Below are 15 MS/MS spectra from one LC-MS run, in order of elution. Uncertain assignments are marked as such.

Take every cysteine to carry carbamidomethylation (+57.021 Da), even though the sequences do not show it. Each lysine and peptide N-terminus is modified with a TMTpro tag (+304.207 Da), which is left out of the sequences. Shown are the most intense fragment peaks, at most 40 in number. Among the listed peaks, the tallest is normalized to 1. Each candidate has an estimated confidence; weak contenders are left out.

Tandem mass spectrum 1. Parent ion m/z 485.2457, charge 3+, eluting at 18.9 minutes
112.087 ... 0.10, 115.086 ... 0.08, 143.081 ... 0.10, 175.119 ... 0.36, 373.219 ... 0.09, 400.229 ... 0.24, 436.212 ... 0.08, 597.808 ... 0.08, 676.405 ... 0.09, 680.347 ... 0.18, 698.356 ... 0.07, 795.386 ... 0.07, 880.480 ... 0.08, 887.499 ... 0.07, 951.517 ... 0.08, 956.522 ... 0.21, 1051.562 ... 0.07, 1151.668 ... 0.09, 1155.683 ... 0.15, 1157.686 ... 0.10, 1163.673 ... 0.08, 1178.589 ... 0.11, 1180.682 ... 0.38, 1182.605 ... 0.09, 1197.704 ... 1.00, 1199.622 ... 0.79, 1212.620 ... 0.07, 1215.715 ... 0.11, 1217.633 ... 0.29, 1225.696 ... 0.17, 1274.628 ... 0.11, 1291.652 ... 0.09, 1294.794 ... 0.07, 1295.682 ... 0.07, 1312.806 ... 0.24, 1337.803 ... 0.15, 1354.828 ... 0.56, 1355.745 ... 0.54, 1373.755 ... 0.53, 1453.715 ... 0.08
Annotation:
y1+: 175.12
y3+: 400.23
b4+: 676.41
b6+: 887.50
y6-H3PO4+: 680.35
b7-H3PO4+: 956.52
p+: 1453.72
imm R-NH3: 112.09
Likeliest peptide: GTGRPNS(ph)PQR
Conf.: fairly high
Competing matches: none found

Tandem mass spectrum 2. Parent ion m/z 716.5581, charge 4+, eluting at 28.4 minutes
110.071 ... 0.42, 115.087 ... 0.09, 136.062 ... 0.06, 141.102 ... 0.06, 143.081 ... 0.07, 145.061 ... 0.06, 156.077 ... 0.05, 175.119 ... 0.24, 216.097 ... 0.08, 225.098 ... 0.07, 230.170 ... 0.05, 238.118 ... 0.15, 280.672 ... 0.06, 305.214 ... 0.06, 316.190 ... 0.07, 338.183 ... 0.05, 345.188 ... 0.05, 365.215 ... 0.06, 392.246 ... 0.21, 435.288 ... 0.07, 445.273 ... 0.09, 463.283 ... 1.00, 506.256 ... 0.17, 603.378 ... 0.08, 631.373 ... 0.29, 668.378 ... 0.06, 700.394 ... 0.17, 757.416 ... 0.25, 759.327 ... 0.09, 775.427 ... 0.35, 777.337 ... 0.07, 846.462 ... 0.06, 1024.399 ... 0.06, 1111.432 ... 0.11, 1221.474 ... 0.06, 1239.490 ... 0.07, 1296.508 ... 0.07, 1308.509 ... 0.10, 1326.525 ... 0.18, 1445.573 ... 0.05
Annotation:
y1+: 175.12
y4+: 506.26
b1+: 392.25
b2+: 463.28
b4+: 631.37
b6+: 775.43
b7+: 846.46
y7-H3PO4+: 777.34
y9-H3PO4+: 1024.40
y10-H3PO4+: 1111.43
y11-H3PO4+: 1239.49
y12-H3PO4+: 1326.53
b2-H2O+: 445.27
b5-H2O+: 700.39
b6-H2O+: 757.42
a2+: 435.29
a4+: 603.38
internal AA-CO: 115.09
internal AA: 143.08
internal SG: 145.06
internal SQ: 216.10
internal HS: 225.10
imm H: 110.07
cleaved tag: 305.21
Likeliest peptide: SAPASGAAAADQHSQSSCS(ph)SDTTER
Conf.: low
Competing matches: SAPASGAAAADQHSQSSCSS(ph)DTTER, low; SAPASGAAAADQHSQSS(ph)CSSDTTER, very low
These differ only in where the modification sits.

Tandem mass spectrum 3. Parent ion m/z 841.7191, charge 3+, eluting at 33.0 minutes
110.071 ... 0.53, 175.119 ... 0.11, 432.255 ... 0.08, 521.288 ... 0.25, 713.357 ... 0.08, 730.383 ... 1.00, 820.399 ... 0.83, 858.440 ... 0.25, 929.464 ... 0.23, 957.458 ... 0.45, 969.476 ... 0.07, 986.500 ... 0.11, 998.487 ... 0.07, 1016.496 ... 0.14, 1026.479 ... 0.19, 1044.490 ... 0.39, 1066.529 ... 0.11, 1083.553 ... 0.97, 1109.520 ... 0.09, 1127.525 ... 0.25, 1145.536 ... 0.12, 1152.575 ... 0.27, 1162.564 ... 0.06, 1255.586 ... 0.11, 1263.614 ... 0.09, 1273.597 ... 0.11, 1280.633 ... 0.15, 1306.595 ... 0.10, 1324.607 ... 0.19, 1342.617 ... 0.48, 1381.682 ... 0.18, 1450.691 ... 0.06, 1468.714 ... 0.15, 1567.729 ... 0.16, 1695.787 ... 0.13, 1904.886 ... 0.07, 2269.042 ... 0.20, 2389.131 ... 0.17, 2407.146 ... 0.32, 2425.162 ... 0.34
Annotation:
y1+: 175.12
y4+: 432.26
y7+: 730.38
y8+: 858.44
y9+: 986.50
y10+: 1083.55
b2+: 521.29
b5+: 820.40
b6+: 957.46
b7+: 1044.49
b8+: 1145.54
b9+: 1273.60
y7-NH3+: 713.36
y9-NH3+: 969.48
y10-NH3+: 1066.53
y11-H3PO4+: 1152.58
y12-H3PO4+: 1280.63
y13-H3PO4+: 1381.68
y14-H3PO4+: 1468.71
y18-H3PO4+: 1904.89
b7-H2O+: 1026.48
b8-H2O+: 1127.53
b9-H2O+: 1255.59
b10-H3PO4+: 1342.62
b12-H3PO4+: 1567.73
b13-H3PO4+: 1695.79
a6+: 929.46
a7+: 1016.50
imm H: 110.07
Likeliest peptide: SEPSDHSTQS(ph)PQQPSNGSLR
Conf.: high
Competing matches: none found

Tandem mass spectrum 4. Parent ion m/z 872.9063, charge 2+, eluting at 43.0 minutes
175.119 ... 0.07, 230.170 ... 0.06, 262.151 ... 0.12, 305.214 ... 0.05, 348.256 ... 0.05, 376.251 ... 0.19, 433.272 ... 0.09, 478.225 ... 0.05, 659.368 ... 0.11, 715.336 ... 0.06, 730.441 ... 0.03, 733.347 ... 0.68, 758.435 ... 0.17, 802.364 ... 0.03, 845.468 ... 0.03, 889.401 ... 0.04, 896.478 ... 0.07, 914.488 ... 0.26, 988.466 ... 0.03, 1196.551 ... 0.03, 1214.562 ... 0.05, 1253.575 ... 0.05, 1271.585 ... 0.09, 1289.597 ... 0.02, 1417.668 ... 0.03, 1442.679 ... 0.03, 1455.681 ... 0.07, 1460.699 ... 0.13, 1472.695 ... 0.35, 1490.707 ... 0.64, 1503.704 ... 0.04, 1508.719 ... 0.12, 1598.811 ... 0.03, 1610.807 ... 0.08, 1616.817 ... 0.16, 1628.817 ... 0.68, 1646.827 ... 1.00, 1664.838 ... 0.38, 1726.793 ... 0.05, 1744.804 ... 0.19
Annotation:
y1+: 175.12
y2+: 262.15
y4+: 478.23
y7+: 733.35
b1+: 376.25
b2+: 433.27
b4+: 659.37
b5+: 758.44
b6+: 845.47
y7-H2O+: 715.34
y8-H3PO4+: 802.36
y9-H3PO4+: 889.40
y10-H3PO4+: 988.47
y12-H3PO4+: 1214.56
y13-H3PO4+: 1271.59
b7-H3PO4+: 914.49
a1+: 348.26
a5+: 730.44
p+: 1744.80
cleaved tag: 305.21
Likeliest peptide: AGPEVSS(ph)PGTSESR
Conf.: high
Competing matches: none found

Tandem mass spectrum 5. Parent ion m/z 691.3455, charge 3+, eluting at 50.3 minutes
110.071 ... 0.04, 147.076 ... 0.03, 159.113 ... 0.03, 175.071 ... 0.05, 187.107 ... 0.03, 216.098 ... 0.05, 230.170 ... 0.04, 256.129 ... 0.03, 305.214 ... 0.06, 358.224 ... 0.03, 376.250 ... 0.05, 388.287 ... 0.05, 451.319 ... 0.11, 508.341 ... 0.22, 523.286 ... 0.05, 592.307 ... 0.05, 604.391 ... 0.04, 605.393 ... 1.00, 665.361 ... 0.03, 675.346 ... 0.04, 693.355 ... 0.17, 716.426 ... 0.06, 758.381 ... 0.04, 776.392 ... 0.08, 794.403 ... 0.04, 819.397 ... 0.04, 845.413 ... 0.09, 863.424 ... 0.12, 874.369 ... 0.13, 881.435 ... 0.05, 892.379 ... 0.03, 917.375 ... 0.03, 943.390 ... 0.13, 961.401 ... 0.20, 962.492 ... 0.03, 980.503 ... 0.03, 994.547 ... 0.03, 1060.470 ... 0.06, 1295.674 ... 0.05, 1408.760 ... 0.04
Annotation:
y1+: 451.32
y2+: 508.34
y3+: 605.39
y7+: 994.55
b1+: 376.25
b2+: 523.29
b5+: 892.38
y4-NH3+: 716.43
b3-H3PO4+: 592.31
b4-H3PO4+: 693.36
b5-H3PO4+: 794.40
b5-H2O+: 874.37
b6-H3PO4+: 881.44
b6-H2O+: 961.40
b7-H3PO4+: 980.50
b7-H2O+: 1060.47
internal SS-CO: 147.08
internal SV-CO: 159.11
internal SS: 175.07
internal SV: 187.11
internal SQ: 216.10
cleaved tag: 305.21
Likeliest peptide: AM(ox)S(ph)TTSVSSSQPGK
Conf.: fairly high
Competing matches: none found

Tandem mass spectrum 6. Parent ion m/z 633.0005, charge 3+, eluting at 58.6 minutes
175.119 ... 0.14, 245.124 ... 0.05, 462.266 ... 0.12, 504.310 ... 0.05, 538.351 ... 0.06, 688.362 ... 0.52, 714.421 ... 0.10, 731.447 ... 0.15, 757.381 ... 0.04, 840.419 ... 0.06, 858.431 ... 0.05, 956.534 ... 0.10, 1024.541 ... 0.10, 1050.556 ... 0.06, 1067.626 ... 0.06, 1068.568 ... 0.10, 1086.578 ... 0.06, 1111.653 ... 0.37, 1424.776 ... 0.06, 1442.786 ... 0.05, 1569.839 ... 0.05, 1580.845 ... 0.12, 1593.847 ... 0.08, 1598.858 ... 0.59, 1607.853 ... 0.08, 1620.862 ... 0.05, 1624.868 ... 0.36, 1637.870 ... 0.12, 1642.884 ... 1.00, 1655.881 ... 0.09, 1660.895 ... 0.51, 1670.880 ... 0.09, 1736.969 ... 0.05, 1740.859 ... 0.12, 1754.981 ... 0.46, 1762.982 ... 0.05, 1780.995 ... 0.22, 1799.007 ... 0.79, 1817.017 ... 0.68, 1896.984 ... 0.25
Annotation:
y1+: 175.12
y4+: 462.27
y6+: 688.36
b3+: 504.31
b5+: 731.45
y2-NH3+: 245.12
y7-H3PO4+: 757.38
y8-H3PO4+: 858.43
y10-H3PO4+: 1068.57
b5-NH3+: 714.42
b9-H3PO4+: 1111.65
b12-H3PO4+: 1424.78
p+: 1896.98
Likeliest peptide: AAGARPLTS(ph)PESLSR
Conf.: fairly high
Competing matches: none found

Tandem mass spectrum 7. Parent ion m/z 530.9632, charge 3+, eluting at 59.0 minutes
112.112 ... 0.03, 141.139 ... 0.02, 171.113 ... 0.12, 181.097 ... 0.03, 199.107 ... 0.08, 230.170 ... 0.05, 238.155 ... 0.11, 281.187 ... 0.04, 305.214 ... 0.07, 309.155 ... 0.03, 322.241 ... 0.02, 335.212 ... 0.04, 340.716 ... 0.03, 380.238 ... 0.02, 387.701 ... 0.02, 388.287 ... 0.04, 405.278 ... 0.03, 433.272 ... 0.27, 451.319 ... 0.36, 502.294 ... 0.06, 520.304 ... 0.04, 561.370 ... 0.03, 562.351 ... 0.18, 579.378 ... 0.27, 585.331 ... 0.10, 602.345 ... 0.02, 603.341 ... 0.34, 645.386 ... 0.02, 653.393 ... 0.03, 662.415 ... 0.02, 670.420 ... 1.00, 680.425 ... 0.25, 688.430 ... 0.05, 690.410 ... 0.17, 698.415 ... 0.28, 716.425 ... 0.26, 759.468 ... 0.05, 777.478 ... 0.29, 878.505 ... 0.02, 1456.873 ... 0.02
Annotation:
y1+: 451.32
y2+: 579.38
y3+: 680.43
y3++: 340.72
y4+: 777.48
b1+: 433.27
b2+: 520.30
y2-H2O+: 561.37
y2-NH3+: 562.35
y3-H2O+: 662.42
y4-H2O+: 759.47
y4-H2O++: 380.24
b2-H2O+: 502.29
b3-H3PO4+: 603.34
b4-H3PO4+: 716.43
a1+: 405.28
internal PT-CO: 171.11
internal PT-H2O: 181.10
internal PT: 199.11
cleaved tag: 305.21
Likeliest peptide: QST(ph)LPTQK
Conf.: fairly high
Competing matches: QS(ph)TLPTQK, very low
These differ only in where the modification sits.

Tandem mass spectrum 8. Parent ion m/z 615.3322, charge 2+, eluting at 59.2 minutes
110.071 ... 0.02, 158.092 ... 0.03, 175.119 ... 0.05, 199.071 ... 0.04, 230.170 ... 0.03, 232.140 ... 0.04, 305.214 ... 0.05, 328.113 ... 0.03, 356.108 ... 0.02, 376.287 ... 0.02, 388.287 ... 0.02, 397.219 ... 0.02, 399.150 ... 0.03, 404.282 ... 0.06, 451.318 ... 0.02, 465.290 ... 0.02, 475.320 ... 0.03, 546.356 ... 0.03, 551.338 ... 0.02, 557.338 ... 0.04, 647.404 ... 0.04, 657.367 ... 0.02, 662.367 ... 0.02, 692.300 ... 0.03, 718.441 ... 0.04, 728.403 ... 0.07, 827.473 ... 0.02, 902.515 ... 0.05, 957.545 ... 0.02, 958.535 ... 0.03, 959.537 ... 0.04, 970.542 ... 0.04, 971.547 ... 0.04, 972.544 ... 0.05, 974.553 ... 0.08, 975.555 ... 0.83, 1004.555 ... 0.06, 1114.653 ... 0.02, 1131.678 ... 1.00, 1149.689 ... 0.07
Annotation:
y1+: 175.12
y2+: 232.14
b1+: 404.28
b2+: 475.32
b3+: 546.36
b4+: 647.40
b5+: 718.44
y1-NH3+: 158.09
y7-H3PO4+: 657.37
y8-H3PO4+: 728.40
a1+: 376.29
cleaved tag: 305.21
Likeliest peptide: VAATALS(ph)GR
Conf.: fairly high
Competing matches: none found

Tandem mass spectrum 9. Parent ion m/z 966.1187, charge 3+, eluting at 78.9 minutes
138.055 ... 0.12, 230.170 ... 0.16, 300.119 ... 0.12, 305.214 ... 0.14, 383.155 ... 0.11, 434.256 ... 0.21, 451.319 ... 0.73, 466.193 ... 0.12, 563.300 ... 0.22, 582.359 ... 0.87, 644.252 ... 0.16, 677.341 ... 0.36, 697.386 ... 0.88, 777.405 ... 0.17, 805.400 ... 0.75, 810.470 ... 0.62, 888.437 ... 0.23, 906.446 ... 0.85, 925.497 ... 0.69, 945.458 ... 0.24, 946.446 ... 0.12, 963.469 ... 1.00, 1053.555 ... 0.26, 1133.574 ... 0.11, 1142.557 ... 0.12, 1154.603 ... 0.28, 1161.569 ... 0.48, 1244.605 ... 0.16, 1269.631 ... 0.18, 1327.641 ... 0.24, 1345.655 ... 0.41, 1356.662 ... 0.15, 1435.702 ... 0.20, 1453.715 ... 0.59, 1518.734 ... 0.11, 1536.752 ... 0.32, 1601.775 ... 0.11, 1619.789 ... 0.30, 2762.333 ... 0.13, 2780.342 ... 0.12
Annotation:
y1+: 451.32
y2+: 582.36
y3+: 697.39
y4+: 810.47
y5+: 925.50
y6+: 1053.56
y7+: 1154.60
y8+: 1269.63
y9+: 1356.66
y10+: 1453.72
b1+: 434.26
b2+: 563.30
b3+: 677.34
b4+: 805.40
b5+: 906.45
b6+: 963.47
b8+: 1161.57
y10-H2O+: 1435.70
y11-H3PO4+: 1536.75
b5-H2O+: 888.44
b6-H2O+: 945.46
b6-NH3+: 946.45
b9-H2O+: 1244.61
b10-H3PO4+: 1345.66
a4+: 777.41
a8+: 1133.57
internal PSD: 300.12
internal PSDTQD: 644.25
cleaved tag: 305.21
Likeliest peptide: EENQTGPTTT(ph)PSDTQDLDMK
Conf.: fairly high
Competing matches: EENQTGPTT(ph)TPSDTQDLDMK, very low
These differ only in where the modification sits.

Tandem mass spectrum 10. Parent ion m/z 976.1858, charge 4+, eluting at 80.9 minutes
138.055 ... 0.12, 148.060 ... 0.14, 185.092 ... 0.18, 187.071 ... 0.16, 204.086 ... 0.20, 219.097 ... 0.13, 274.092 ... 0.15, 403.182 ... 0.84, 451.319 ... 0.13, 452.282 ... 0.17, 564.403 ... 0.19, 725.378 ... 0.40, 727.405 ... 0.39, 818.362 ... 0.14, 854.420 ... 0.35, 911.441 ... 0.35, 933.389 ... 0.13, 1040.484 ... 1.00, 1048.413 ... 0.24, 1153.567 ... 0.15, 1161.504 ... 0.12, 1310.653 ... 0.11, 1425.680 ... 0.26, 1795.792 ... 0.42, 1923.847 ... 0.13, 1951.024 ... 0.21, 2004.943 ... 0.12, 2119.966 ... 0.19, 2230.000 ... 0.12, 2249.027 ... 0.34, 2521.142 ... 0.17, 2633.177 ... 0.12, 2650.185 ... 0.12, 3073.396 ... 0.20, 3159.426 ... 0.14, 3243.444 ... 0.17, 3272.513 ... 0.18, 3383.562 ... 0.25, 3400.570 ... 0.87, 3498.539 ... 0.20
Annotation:
y1+: 148.06
y2+: 219.10
y4+: 403.18
b1+: 452.28
b4+: 725.38
b5+: 854.42
b6+: 911.44
b7+: 1040.48
b8+: 1153.57
b22-H3PO4+: 3073.40
Likeliest peptide: FSGEEGEIEDDES(ph)GTENREEKDSLQPSAE
Conf.: low
Competing matches: FSGEEGEIEDDESGTENREEKDS(ph)LQPSAE, very low; FSGEEGEIEDDESGT(ph)ENREEKDSLQPSAE, very low
These differ only in where the modification sits.

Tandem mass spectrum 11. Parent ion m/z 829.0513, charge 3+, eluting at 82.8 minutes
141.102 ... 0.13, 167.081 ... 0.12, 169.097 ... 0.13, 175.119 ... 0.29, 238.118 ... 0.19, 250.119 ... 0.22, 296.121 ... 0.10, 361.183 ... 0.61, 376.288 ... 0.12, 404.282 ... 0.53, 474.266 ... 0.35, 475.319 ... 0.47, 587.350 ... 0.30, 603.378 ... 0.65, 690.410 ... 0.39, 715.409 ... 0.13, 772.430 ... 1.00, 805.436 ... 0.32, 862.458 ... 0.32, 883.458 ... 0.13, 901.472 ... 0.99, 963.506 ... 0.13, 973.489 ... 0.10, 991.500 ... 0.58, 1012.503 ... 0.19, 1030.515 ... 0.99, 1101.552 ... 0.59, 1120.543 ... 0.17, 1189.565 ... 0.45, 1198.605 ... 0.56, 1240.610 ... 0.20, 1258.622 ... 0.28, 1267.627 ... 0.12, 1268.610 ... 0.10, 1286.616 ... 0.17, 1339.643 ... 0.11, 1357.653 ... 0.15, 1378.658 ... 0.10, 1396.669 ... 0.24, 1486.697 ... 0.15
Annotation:
y1+: 175.12
y3+: 361.18
y4+: 474.27
y5+: 587.35
y6+: 715.41
y7+: 772.43
y8+: 901.47
y9+: 1030.52
y10+: 1101.55
y11+: 1198.61
b1+: 404.28
b2+: 475.32
b3+: 603.38
b4+: 690.41
b5+: 805.44
b6+: 862.46
b7+: 991.50
b8+: 1120.54
y8-H2O+: 883.46
y9-H2O+: 1012.50
y12-H3PO4+: 1267.63
y13-H3PO4+: 1396.67
b7-H2O+: 973.49
b9-H3PO4+: 1189.57
b10-H3PO4+: 1286.62
b11-H3PO4+: 1357.65
b12-H3PO4+: 1486.70
a1+: 376.29
a7+: 963.51
internal PA-CO: 141.10
internal PA: 169.10
Likeliest peptide: VAQSDGEES(ph)PAEEGQLLGER
Conf.: high
Competing matches: none found

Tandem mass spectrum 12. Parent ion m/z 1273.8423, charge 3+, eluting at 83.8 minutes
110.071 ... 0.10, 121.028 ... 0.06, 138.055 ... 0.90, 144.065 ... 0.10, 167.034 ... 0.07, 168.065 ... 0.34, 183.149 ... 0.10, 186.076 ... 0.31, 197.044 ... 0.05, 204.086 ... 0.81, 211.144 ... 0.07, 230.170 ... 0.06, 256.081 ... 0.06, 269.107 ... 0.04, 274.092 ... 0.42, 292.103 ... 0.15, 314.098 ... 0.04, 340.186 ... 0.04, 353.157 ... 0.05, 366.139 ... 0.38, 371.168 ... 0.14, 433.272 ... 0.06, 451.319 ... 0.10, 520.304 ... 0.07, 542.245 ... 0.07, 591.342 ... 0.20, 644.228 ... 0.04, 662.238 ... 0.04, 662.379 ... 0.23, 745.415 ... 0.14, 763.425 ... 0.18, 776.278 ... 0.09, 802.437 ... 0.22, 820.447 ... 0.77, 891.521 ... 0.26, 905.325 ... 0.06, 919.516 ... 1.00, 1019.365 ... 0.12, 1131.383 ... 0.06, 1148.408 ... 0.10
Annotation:
y3+: 371.17
y5+: 662.24
y6+: 776.28
y7+: 905.33
y8+: 1019.37
y9+: 1148.41
b2+: 433.27
b3+: 520.30
b4+: 591.34
b5+: 662.38
b6+: 763.43
b7+: 820.45
b8+: 919.52
y3-H2O+: 353.16
y5-H2O+: 644.23
y9-NH3+: 1131.38
b6-H2O+: 745.42
b7-H2O+: 802.44
a8+: 891.52
internal PL-CO: 183.15
internal PL: 211.14
internal MH: 269.11
internal PLE: 340.19
imm H: 110.07
Likeliest peptide: GASAATGVPLES(ph)DEDSNDNDNDLENENCMHTN
Conf.: medium
Competing matches: GASAATGVPLESDEDS(ph)NDNDNDLENENCMHTN, very low
These differ only in where the modification sits.

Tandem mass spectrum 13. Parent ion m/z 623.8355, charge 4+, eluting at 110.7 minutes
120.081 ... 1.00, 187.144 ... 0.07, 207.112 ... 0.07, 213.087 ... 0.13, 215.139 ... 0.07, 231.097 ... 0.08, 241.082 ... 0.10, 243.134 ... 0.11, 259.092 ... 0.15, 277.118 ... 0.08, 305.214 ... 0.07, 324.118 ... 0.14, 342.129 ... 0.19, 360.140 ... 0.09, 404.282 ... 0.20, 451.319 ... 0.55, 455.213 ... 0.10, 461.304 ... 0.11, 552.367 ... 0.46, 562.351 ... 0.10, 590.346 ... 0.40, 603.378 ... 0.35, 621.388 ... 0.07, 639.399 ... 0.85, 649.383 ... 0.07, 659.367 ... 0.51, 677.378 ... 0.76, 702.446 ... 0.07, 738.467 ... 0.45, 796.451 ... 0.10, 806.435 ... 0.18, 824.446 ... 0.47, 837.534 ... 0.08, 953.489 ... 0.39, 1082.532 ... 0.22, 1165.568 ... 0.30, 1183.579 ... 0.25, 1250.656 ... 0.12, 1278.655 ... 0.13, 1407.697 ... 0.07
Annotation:
y1+: 451.32
y2+: 552.37
y3+: 639.40
y4+: 738.47
y5+: 837.53
b1+: 404.28
b2+: 461.30
b3+: 590.35
b4+: 677.38
b5+: 824.45
b6+: 953.49
b7+: 1082.53
b8+: 1183.58
y3-H2O+: 621.39
b4-H2O+: 659.37
b5-H2O+: 806.44
b8-H2O+: 1165.57
b9-H2O+: 1278.66
b10-H2O+: 1407.70
a3+: 562.35
a4+: 649.38
a5+: 796.45
internal TL-CO: 187.14
internal ET-H2O: 213.09
internal TL: 215.14
internal ET: 231.10
internal EE-H2O: 241.08
internal LE: 243.13
internal EE: 259.09
internal FE: 277.12
internal EET-H2O: 342.13
internal EET: 360.14
imm F: 120.08
cleaved tag: 305.21
Likeliest peptide: VGESFEETLEETVVSTK
Conf.: high
Competing matches: none found

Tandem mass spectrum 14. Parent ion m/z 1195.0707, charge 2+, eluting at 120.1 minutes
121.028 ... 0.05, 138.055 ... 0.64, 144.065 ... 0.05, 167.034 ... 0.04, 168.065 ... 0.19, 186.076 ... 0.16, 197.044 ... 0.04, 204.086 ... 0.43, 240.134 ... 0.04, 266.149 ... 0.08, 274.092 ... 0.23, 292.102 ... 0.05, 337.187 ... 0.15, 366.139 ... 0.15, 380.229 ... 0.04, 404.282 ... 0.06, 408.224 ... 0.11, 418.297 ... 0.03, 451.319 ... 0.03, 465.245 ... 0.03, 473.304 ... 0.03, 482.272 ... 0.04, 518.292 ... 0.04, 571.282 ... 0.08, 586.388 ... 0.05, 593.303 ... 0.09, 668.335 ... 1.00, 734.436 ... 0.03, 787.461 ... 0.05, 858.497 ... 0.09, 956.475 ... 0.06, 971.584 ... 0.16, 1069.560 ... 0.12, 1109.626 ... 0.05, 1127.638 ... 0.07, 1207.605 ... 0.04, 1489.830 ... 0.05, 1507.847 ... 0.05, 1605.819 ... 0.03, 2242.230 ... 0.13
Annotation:
y8+: 668.34
b1+: 404.28
b2+: 571.28
b6+: 956.48
b7+: 1069.56
b2-H3PO4+: 473.30
b3-H3PO4+: 586.39
b5-H3PO4+: 787.46
b6-H3PO4+: 858.50
b7-H3PO4+: 971.58
internal PAA: 240.13
internal PPA: 266.15
internal PPAA: 337.19
internal PPAAA: 408.22
internal PPAAAG: 465.25
Likeliest peptide: VS(ph)LSNALSS(ph)PTSLPPAAAGQG
Conf.: low
Competing matches: VS(ph)LSNALSSPTS(ph)LPPAAAGQG, very low; VS(ph)LSNALS(ph)SPTSLPPAAAGQG, very low
These differ only in where the modification sits.

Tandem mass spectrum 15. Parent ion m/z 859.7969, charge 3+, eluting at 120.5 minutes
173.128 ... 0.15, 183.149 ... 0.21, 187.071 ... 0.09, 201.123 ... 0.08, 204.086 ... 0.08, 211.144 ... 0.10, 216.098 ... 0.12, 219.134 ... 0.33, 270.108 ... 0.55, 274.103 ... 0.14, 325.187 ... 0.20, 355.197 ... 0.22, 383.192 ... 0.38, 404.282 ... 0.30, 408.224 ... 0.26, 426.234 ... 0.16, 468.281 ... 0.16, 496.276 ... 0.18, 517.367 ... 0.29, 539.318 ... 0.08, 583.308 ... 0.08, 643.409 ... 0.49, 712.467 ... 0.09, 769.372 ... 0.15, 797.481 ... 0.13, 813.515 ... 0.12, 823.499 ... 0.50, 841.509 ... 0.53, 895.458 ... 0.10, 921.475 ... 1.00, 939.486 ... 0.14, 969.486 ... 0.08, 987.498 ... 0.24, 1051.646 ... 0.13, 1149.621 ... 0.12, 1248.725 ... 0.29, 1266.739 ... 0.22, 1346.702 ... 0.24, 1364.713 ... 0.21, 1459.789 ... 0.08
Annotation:
y2+: 219.13
y10+: 987.50
b1+: 404.28
b2+: 517.37
b6+: 939.49
b8+: 1149.62
b10+: 1364.71
y2-H2O+: 201.12
y10-H2O+: 969.49
b4-H3PO4+: 643.41
b6-H3PO4+: 841.51
b6-H2O+: 921.48
b8-H3PO4+: 1051.65
b10-H3PO4+: 1266.74
b10-H2O+: 1346.70
b11-H2O+: 1459.79
internal PL-CO: 183.15
internal GE: 187.07
internal PL: 211.14
internal NT: 216.10
internal PGD: 270.11
internal SGE: 274.10
internal PLN: 325.19
internal LPGD: 383.19
internal TPLN: 426.23
internal PGDLL: 496.28
internal PLNTL: 539.32
internal PGDLLS: 583.31
Likeliest peptide: VIGS(ph)PTPLNTLLPGDLLSGESI
Conf.: fairly high
Competing matches: none found

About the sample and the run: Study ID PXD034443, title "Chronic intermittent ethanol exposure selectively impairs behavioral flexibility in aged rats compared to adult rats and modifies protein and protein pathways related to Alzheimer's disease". The material is from Rattus norvegicus. The sample was digested using trypsin. The instrument in this experiment was Q Exactive HF.